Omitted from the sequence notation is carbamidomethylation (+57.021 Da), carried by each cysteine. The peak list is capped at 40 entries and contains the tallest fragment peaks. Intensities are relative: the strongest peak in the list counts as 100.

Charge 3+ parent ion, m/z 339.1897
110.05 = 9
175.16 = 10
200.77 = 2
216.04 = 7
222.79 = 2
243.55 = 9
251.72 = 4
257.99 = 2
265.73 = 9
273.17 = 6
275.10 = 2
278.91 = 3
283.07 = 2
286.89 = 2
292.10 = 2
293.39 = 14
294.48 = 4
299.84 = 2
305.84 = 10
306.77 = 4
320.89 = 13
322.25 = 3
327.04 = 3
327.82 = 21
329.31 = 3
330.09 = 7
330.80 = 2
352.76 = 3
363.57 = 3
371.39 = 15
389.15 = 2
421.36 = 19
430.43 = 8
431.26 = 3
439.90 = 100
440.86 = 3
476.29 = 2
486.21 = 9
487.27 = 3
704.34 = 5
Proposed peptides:
- HHRVPVDR	99%
Modifications: none
Calculated mass: 1014.5471 Da
Backbone bonds with an ion: 6 of 7
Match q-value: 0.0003
Organism: Mus musculus
Identified fragments: y7^2 (439.90), b7^2 (421.36), y6^2 (371.39), y5^2 (293.39), y1 (175.16), immonium H (110.05), y4 (486.21), b4^2 (265.73), y4^2 (243.55), y2-NH3 (273.17), y4 iso1 (487.27), y3 (389.15)

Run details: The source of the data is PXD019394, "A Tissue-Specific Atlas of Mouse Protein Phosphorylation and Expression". The sample was obtained from Mus musculus. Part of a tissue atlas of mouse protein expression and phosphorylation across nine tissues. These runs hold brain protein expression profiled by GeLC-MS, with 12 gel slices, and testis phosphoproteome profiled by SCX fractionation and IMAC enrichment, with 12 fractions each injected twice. Experimental condition: run type: fraction series; material: testis; extract: phosphopeptides, SCX-IMAC enrichment; fraction: 7. Proteins were subjected to digestion with trypsin. Instrument: LTQ Orbitrap (fragmentation by CID). Fragment masses are of low resolution, good to about 0.5 m/z.